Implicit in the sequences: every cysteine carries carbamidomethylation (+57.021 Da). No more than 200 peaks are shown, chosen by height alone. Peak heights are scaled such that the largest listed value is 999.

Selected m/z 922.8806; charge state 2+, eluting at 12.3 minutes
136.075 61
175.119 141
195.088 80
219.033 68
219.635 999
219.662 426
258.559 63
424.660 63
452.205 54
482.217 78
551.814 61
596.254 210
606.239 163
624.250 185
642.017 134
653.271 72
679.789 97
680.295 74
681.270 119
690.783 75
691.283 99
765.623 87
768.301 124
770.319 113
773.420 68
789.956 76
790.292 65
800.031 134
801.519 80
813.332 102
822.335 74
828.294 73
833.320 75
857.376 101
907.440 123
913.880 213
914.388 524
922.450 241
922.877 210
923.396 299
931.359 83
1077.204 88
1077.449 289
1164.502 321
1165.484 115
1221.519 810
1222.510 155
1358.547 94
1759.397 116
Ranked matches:
- GSGGGGGGHGSYGSGSSSGGYR | 0.90
Share of listed intensity explained: 51%
Backbone bonds with an ion: 8 of 21
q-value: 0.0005
Source protein: Keratin, type II cytoskeletal 1 (KRT1, P04264)
Precursor neutral mass: 1843.747 Da
Order taken from the database: G1-G3, S14-Y21
Peak annotations: imm(Y) = 136.075, y1 = 175.119, internal GH = 195.088, a9 = 596.254, b9-18 = 606.239, b9 = 624.250, a10 = 653.271, y14(2+) = 679.789, y14(2+) M+1 = 680.295, b10 = 681.270, b11 = 768.301, y19-18(2+) = 813.332, y19(2+) = 822.335, y9 = 857.376, prec-18(2+) = 913.880, y10 = 914.388, prec(2+) = 922.877, b12 = 931.359, y11 = 1077.449, y12 = 1164.502, y13 = 1221.519, y14 = 1358.547

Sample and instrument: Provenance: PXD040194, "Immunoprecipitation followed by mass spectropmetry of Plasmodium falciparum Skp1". Organism of origin: Plasmodium falciparum 3D7. Enzymatic digestion was performed using trypsin. The fragmentation method was HCD, and the measurements were made on Q Exactive HF.